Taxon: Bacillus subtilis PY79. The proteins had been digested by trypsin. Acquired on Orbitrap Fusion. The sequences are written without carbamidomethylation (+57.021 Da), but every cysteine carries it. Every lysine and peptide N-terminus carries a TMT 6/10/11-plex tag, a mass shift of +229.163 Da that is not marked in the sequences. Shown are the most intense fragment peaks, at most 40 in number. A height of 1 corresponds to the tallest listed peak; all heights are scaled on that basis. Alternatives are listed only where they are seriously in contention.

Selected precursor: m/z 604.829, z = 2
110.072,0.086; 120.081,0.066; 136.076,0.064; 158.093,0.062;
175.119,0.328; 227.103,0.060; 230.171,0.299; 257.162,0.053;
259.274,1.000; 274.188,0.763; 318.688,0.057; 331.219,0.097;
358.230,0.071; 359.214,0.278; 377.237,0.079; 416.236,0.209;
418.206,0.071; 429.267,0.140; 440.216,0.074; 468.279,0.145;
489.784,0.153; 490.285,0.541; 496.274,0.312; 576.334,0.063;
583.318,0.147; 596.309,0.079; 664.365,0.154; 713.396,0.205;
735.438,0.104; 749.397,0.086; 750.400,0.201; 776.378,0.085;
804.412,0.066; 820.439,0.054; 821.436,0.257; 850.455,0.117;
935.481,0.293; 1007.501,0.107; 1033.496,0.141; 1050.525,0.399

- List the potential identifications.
  EHPAVGDVR
How sure: secure
Other contenders: nothing close

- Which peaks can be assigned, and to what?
    274.188 y2
  175.119 y1
  496.274 b2
  230.171 intact tag
  935.481 b7
  359.214 b1
  713.396 y7
  664.365 b4
  468.279 a2
  850.455 y8
  331.219 a1
  110.072 imm(H)
  440.216 internal-PAVGD
  158.093 y1-NH3
  257.162 y2-NH3